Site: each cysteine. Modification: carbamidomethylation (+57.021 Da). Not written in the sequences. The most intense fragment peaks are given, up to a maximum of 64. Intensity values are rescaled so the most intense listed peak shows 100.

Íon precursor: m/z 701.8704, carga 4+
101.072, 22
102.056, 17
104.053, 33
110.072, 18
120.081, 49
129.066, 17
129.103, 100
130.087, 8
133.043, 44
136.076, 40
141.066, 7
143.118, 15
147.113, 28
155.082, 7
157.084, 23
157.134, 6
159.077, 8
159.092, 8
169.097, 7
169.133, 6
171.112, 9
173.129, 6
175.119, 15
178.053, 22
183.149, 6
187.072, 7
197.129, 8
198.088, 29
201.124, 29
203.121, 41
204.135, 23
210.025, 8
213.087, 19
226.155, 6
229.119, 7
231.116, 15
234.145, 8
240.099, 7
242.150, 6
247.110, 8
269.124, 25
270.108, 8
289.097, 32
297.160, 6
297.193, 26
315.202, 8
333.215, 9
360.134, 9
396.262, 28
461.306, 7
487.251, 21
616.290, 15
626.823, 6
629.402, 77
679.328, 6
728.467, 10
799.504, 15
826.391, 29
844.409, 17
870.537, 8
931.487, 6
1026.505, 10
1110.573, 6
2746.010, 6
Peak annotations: y1 +K = 147.11, y2 +S = 234.15, y3 +V = 333.22, y4 +K = 461.31, y6 +PA = 629.40, y6 2+ = 315.20, y7 +V = 728.47, y8 +A = 799.50, y9 +A = 870.54, b2 +AG = 129.07, b3 +C = 289.10, b4 +A = 360.13, y1-H2O = 129.10, y1-NH3 = 130.09, a2 = 101.07, int. AAV = 242.15, int. PAK = 297.19, int. VPAK = 396.26, imm E = 102.06, imm M = 104.05, imm C(cam) = 133.04
What it could be: {"AGCAVTSLLASELTKDDAMAAVPAKVSK": "fairly high"}
Chemical formula: C119H206N32O41S2 | Calculated monoisotopic mass: 2803.4460 Da | Error: +2.3 ppm | Intensity explained: 45% | Bond coverage: 11 of 27

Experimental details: The sample is from Homo sapiens. Conditions of this sample: material: peripheral blood mononuclear cells; treatment: untreated control; extract: cytoplasmic proteins; method: LC-MS/MS, Q Exactive. The protease here was trypsin. Fragmented using HCD.